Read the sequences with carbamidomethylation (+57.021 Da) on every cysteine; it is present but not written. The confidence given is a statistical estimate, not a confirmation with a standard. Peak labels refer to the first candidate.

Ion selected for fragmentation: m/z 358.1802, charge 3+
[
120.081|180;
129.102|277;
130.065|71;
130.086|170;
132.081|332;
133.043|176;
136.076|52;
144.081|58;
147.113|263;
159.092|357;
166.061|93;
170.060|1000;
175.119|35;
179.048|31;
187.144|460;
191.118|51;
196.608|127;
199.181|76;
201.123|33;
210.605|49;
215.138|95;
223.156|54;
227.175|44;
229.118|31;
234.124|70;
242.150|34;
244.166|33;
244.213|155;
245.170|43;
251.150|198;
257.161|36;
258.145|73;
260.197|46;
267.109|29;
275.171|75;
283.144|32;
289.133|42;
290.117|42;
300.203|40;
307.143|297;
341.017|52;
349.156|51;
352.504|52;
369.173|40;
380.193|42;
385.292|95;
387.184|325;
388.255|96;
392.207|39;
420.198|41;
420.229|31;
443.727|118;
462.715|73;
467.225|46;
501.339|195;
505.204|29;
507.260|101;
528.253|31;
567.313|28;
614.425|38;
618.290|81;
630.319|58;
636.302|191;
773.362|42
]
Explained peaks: y1 at 147.113; y2 at 307.143; y3 at 420.229; y4 at 507.260; y5 at 636.302; y6 at 773.362; y6^2+ at 387.184; y7^2+ at 443.727; y1-H2O at 129.102; y1-NH3 at 130.086; y2-H2O at 289.133; y2-NH3 at 290.117; y5-H2O at 618.290; p-NH3^3+ at 352.504; int(LHE) at 380.193; int(LHES) at 467.225; imm. C(cam) at 133.043; imm. W at 159.092
Suggested sequence: WLHESICK
Confidence in the match: 99%
PTMs: only the fixed ones
Elemental formula: C48H73N13O13S
Share of listed intensity explained: 37%
Bonds covered: 7 of 7
Taxon: Entamoeba histolytica
Stretches of unproven order: none

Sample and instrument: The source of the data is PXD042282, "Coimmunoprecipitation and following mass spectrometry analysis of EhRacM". Species of origin: Entamoeba histolytica HM-1:IMSS. Sample conditions: strain: HM-1:IMSS; material: trophozoites; genotype: empty vector (pEhEx-HA mock); treatment: DSP crosslinking; medium: BIS medium; extract: anti-HA co-immunoprecipitation eluate. enzyme=trypsin. These spectra were measured on Orbitrap Fusion Lumos.